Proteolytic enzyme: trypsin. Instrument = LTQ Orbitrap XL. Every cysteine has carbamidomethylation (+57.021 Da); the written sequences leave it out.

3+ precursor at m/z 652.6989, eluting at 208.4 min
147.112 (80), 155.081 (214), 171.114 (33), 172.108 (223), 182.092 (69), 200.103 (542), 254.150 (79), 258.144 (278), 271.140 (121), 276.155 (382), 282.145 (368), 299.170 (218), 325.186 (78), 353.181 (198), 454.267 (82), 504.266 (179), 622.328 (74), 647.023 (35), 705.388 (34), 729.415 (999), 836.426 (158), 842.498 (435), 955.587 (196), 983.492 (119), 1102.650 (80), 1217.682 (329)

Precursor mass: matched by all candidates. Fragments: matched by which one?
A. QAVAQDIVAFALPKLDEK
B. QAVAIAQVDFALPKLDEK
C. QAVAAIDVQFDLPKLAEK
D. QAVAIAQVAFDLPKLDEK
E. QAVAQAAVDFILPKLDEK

Candidate E, QAVAQAAVDFILPKLDEK. Number of matched b and y ions: 7 for A, 7 for B, 4 for C, 7 for D and 10 for E.

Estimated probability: 99%
Annotation: y6 (729.415); b2 (200.103); y7 (842.498); y2 (276.155); b3-NH3 (282.145); y10 (1217.682); y2-H2O (258.144); a2 (172.108); b3 (299.170); b4-NH3 (353.181); y8 (955.587); y4 (504.266); b9-H2O (836.426); int(AQA) (271.140); b10-H2O (983.492); int(PKLD) (454.267); y9 (1102.650); y1 (147.112); b7-H2O (622.328); b2-H2O (182.092); prec-NH3+++ (647.023); int(AV) (171.114)